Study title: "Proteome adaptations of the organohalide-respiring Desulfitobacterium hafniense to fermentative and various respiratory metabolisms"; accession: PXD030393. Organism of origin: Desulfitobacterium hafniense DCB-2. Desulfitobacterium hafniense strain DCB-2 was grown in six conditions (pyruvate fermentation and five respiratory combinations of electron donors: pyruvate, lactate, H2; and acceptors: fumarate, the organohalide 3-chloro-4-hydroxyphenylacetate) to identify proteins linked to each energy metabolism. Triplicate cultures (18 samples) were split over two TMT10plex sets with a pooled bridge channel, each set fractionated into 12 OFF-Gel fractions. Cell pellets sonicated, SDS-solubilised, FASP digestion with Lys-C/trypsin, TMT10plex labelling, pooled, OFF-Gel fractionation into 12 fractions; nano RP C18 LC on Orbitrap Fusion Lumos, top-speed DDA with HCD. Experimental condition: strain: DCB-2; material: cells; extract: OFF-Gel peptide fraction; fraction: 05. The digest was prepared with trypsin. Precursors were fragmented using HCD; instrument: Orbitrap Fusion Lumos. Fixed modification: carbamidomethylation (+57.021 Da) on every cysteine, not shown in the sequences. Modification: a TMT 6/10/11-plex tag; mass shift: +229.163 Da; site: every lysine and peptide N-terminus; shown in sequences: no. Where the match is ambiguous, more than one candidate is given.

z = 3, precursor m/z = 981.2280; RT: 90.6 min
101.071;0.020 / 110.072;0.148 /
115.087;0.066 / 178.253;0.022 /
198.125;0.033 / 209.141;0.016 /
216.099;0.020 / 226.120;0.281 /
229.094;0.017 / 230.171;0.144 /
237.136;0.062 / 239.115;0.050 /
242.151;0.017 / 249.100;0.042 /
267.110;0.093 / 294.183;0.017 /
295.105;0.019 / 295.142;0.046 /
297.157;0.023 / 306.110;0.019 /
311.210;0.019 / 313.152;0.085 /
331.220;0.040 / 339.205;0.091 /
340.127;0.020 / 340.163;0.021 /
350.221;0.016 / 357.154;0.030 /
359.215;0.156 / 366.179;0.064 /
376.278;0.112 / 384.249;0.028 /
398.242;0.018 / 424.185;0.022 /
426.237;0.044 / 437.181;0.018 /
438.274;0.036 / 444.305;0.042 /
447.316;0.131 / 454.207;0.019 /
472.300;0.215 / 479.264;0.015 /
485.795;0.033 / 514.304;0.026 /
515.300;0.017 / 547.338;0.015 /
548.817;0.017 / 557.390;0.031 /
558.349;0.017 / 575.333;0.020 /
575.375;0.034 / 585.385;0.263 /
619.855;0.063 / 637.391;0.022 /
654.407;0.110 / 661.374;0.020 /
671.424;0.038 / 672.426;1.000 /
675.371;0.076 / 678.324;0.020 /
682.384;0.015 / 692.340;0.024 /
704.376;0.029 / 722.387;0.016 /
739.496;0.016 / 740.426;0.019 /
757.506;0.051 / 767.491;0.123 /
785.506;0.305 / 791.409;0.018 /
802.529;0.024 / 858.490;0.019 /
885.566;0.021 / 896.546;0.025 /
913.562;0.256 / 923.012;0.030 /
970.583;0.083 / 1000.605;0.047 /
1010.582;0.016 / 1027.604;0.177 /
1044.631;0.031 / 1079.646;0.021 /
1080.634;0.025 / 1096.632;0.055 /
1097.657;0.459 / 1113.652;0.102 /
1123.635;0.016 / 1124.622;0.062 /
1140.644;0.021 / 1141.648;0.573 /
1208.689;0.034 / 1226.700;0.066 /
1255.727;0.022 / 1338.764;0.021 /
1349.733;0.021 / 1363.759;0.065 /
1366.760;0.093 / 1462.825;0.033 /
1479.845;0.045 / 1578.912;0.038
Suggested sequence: ELISIQGGNPQIVHEPSQLPQAK
P(correct): 98%
Modified residues: only the fixed ones
Formula: C125[13C]8H219N33[15N]2O39
Monoisotopic mass: 2940.6439 Da
Mass error: +6.2 ppm
Share of listed intensity explained: 74%
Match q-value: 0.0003
From protein: Pyrimidine-nucleoside phosphorylase (Dhaf_3447, B8FPN3)
Annotation:
- imm(Q), 101.071
- imm(H), 110.072
- internal PQ-CO, 198.125
- internal VH-CO, 209.141
- internal SQ, 216.099
- internal PQ, 226.120
- internal GGN, 229.094
- intact tag, 230.171
- internal VH, 237.136
- internal HE-CO, 239.115
- internal IQ, 242.151
- internal HE-H2O, 249.100
- internal HE, 267.110
- internal PSQ-H2O, 295.142
- internal PQA, 297.157
- internal PSQ, 313.152
- a1, 331.220
- internal PQI, 339.205
- internal NPQ, 340.163
- internal IVH, 350.221
- internal QGGN, 357.154
- b1, 359.215
- internal VHE, 366.179
- y1, 376.278
- internal PSQL, 426.237
- internal PQIV, 438.274
- a2, 444.305
- y2, 447.316
- b2, 472.300
- internal IVHE, 479.264
- a3, 557.390
- y3-NH3, 558.349
- internal PQIVH, 575.333
- y3, 575.375
- b3, 585.385
- b4-H2O, 654.407
- y10^2, 682.384
- internal PQIVHE, 704.376
- a5, 757.506
- b5-H2O, 767.491
- b5, 785.506
- b14^2, 858.490
- a6, 885.566
- b6, 913.562
- b15^2, 923.012
- b7, 970.583
- y7, 1000.605
- b8-NH3, 1010.582
- b8, 1027.604
- y8-H2O, 1079.646
- y8-NH3, 1080.634
- y8, 1097.657
- a9, 1113.652
- b9-H2O, 1123.635
- b9-NH3, 1124.622
- b9, 1141.648
- y9-H2O, 1208.689
- y9, 1226.700
- a11, 1338.764
- b11-NH3, 1349.733
- y10, 1363.759
- b11, 1366.760
- y11, 1462.825
- b12, 1479.845
- b13, 1578.912